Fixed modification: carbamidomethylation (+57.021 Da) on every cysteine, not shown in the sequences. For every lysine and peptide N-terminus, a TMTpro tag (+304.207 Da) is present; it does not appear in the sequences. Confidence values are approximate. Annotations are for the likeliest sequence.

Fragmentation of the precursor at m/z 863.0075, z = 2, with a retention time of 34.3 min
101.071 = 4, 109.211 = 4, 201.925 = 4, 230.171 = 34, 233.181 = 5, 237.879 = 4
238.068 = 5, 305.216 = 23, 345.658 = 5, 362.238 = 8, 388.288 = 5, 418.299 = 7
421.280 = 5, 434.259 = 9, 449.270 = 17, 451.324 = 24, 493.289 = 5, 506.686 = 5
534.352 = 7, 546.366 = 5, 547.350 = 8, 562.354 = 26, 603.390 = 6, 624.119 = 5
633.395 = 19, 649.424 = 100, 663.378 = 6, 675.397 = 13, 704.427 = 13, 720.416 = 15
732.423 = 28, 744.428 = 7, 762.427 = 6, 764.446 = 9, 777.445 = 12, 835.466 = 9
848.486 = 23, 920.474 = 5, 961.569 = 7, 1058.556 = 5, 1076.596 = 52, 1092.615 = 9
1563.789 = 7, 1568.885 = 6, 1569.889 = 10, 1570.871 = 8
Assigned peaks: 451.324 -> y1+; 649.424 -> y3+; 764.446 -> y4+; 1092.615 -> y8+; 362.238 -> b1+; 449.270 -> b2+; 562.354 -> b3+; 633.395 -> b4+; 720.416 -> b5+; 777.445 -> b6+; 848.486 -> b7+; 961.569 -> b8+; 1076.596 -> b9+; 421.280 -> a2+; 534.352 -> a3+; 305.216 -> intact tag
Peptide matches: {"GSLASGALDPTK": "99%"}
Calculated mass: 1723.9965 Da
Error: +2.3 ppm
Matched intensity: 59%
Protein's organism: Mus musculus
Order not shown by the fragments: P10-T11

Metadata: Taxonomy: Mus musculus. Sample details: material: medial prefrontal cortex. Proteolytic enzyme: trypsin. Data were collected on Orbitrap Fusion Lumos.